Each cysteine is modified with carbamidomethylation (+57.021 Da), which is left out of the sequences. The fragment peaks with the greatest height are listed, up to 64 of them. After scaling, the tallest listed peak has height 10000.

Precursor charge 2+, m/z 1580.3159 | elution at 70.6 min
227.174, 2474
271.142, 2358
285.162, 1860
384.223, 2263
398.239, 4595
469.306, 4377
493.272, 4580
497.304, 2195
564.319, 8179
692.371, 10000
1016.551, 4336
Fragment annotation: b2+ (227.174) | int GNV (271.142) | int LGNV (384.223) | b4+ (398.239) | y4+ (493.272) | b5+ (497.304) | y5+ (564.319) | y6+ (692.371) | y9+ (1016.551)
Best match: LLGNVLVCVLAHHFGHDFNPQVQAAFQK [90%]
Chemical formula: C145H219N41O37S
Precursor mass error: -2.0 ppm
Explained intensity: 87%
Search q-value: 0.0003
Measured neutral mass: 3158.617 Da
Order not shown by the fragments: G3-N4, L6-N19, P20-V22, A25-K28

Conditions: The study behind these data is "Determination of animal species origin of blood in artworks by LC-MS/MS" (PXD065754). Sample conditions: extract: tryptic peptide digest. The protease here was trypsin. Data acquired on timsTOF HT.